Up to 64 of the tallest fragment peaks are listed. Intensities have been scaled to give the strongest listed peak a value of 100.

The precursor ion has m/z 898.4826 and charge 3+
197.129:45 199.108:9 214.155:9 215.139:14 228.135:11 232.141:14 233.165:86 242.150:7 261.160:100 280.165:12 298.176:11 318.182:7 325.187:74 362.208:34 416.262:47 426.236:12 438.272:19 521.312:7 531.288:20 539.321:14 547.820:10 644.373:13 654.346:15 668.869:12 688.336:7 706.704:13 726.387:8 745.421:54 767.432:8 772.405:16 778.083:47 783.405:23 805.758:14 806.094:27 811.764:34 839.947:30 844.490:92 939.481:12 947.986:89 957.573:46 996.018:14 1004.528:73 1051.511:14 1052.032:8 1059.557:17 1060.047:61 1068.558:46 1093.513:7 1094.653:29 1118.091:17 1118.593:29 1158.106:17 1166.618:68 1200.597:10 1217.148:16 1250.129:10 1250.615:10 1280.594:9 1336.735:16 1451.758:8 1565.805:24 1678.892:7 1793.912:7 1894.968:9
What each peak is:
232.14: y2 +GR
416.26: y4 +AL
531.29: y5 +D
644.37: y6 +L
745.42: y7 +T
844.49: y8 +V
957.57: y9 +I
547.82: y10(2+) +H
1336.74: y12 +NQ
668.87: y12(2+)
1451.76: y13 +D
726.39: y13(2+)
1565.81: y14 +N
783.41: y14(2+)
1678.89: y15 +I
839.95: y15(2+)
1793.91: y16 +D
1894.97: y17 +T
947.99: y17(2+)
1004.53: y18(2+) +L
1068.56: y19(2+) +Q
1118.09: y20(2+) +V
1166.62: y21(2+) +P
778.08: y21(3+)
1217.15: y22(2+) +T
811.76: y22(3+)
261.16: b2 +FL
362.21: b3 +T
939.48: y17-NH3(2+)
996.02: y18-NH3(2+)
1059.56: y19-H2O(2+)
1060.05: y19-NH3(2+)
1158.11: y21-NH3(2+)
233.17: a2
197.13: int(PV)
199.11: int(TP)
214.16: int(QL-CO)
215.14: int(LT)
228.14: int(VQ)
242.15: int(QL)
280.17: int(TPV-H2O)
298.18: int(TPV)
325.19: int(PVQ)
426.24: int(TPVQ)
438.27: int(PVQL)
539.32: int(PVQLT)
654.35: int(PVQLTD)
1118.59: y20(2+) isotope
Best hit: FLTPVQLTDINDNQHIVTLDALGR 99%
PTMs: none
Calculated mass: 2692.4184 Da
Error: +2.8 ppm
Share of listed intensity explained: 88%
Cleavages seen: 19 of 23
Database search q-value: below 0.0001
Source protein: Virulence protein (GPY51_19940, A0A6L9JVW7)
Taxon: Photorhabdus laumondii

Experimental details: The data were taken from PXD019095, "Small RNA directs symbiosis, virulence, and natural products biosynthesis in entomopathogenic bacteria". The sample originates from Photorhabdus laumondii. Cleavage enzyme: trypsin. The mass spectrometer was Q Exactive.